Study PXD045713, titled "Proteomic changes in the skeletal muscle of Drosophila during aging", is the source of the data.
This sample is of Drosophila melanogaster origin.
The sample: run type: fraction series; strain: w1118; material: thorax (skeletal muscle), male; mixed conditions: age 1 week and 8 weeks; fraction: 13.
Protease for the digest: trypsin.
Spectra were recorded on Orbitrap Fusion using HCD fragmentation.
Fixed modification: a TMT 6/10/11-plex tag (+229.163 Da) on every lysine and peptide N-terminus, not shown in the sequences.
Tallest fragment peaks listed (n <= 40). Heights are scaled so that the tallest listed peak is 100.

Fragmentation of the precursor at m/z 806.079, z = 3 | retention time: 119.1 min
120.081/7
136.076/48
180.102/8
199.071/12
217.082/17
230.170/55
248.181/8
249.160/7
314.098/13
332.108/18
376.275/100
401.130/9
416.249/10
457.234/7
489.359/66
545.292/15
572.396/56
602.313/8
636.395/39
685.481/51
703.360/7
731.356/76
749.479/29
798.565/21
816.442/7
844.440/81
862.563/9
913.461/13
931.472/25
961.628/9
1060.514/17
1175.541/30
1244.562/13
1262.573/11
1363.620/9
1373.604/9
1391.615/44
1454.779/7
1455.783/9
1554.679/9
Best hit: WEGEISEDSEYLLM[+15.9949]IK (90%)
Modifications: oxidation on M14
Intensity explained: 94%
Order taken from the database: none
Fragment assignments: y1 at 376.275, b5 at 844.440, b4 at 731.356, y2 at 489.359, y3-CH4SO at 572.396, intact tag at 230.170, y4-CH4SO at 685.481, Y immonium at 136.076, b10 at 1391.615, y3 at 636.395, b8 at 1175.541, y4 at 749.479, b6 at 931.472, y5-CH4SO at 798.565, internal SED at 332.108, b7 at 1060.514, internal SE at 217.082, b2 at 545.292, b9-H2O at 1244.562, b6-H2O at 913.461, internal SED-H2O at 314.098, internal SE-H2O at 199.071, b9 at 1262.573, b1 at 416.249, b11 at 1554.679, a10 at 1363.620, y6-CH4SO at 961.628, b10-H2O at 1373.604, y5 at 862.563, b3 at 602.313, a4 at 703.360, a5 at 816.442